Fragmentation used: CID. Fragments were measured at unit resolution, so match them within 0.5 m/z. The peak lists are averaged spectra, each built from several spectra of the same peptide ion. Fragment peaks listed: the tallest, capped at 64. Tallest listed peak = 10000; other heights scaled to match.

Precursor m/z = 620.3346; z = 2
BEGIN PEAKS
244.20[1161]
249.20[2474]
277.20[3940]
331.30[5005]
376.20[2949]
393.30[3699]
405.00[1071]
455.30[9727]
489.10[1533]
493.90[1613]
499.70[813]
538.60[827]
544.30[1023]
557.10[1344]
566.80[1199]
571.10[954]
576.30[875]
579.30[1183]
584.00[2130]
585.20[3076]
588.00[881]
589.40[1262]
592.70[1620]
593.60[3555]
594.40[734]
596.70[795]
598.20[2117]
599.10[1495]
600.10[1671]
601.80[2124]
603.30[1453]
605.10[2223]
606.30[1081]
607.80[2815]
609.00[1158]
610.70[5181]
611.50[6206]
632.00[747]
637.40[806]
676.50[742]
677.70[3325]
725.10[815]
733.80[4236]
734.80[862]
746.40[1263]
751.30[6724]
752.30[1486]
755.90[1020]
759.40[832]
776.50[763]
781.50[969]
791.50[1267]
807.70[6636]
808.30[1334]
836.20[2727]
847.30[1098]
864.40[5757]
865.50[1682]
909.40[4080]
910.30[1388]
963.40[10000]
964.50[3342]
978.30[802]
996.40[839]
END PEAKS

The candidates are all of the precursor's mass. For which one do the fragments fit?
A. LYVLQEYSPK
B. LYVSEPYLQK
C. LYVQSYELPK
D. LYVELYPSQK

A, i.e. LYVLQEYSPK.

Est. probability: 0.99
Ions assigned: 244.20 = y(2); 331.30 = y(3); 751.30 = y(6); 864.40 = y(7); 963.40 = y(8); 277.20 = b(2); 376.20 = b(3); 746.40 = b(6); 909.40 = b(7); 996.40 = b(8); 249.20 = a(2); 611.50 = precursor-H2O++; 752.30 = y(6) 13C; 865.50 = y(7) 13C; 910.30 = b(7) 13C; 964.50 = y(8) 13C